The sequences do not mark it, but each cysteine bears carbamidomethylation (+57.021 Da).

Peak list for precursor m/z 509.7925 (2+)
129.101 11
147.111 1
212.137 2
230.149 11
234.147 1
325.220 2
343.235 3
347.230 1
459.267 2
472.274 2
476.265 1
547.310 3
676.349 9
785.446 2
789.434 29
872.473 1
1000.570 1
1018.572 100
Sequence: TKIEAELSK, probability 0.99
Precursor mass error: -0.2 ppm | Cleavages seen: 8 of 8 | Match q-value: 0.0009 | Stretches of unproven order: none
Peak annotations:
prec: 1018.572
y7: 789.434
y1-H2O: 129.101
b2: 230.149
y6: 676.349
b3: 343.235
y5: 547.310
y8++: 459.267
b2-H2O: 212.137
b7: 785.446
b3-H2O: 325.220
b4: 472.274
y3: 347.230
y1: 147.111
y4: 476.265
y2: 234.147
b8: 872.473

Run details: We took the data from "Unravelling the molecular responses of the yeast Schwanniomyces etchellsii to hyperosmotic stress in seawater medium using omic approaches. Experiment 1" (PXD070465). Sample conditions: organism: Schwanniomyces etchellsii; strain: CECT 11406; material: yeast cells. The proteins had been digested by trypsin. Instrument = TripleTOF 6600+.